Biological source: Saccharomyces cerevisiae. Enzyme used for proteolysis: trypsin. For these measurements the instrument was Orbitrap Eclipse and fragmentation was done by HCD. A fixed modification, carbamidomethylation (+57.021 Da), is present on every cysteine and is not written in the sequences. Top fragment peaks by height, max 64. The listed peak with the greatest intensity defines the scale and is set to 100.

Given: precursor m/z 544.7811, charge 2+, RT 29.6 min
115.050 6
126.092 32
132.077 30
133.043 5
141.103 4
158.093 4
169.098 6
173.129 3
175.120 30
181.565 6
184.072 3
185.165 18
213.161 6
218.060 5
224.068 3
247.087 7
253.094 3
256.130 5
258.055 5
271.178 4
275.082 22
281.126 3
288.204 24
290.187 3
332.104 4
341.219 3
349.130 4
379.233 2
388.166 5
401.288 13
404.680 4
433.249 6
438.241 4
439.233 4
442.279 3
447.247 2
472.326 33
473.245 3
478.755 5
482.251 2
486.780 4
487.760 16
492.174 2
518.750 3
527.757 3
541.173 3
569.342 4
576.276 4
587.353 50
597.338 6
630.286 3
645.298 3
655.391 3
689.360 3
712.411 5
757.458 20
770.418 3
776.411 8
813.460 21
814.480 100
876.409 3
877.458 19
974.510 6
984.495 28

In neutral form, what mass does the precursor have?
1087.548 Da, which is the difference m/z − 1.00728 multiplied by 2.

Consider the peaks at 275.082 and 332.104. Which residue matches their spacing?
Subtraction gives 57.022, which matches the residue mass of glycine (G) (57.021).

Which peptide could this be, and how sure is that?
1. NCGK[+42.0106]DAIIR (99%)

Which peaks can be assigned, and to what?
{"175.120": "y1", "288.204": "y2", "401.288": "y3", "472.326": "y4", "587.353": "y5", "757.458": "y6", "379.233": "y6^2", "814.480": "y7", "974.510": "y8", "487.760": "y8^2", "275.082": "b2", "332.104": "b3", "158.093": "y1-17", "271.178": "y2-17", "569.342": "y5-18", "478.755": "y8-18^2", "258.055": "b2-17", "247.087": "a2", "218.060": "int. CG", "388.166": "int. CGK[+42.0106]", "126.092": "immonium K(ac)-17", "133.043": "immonium C(cam)"}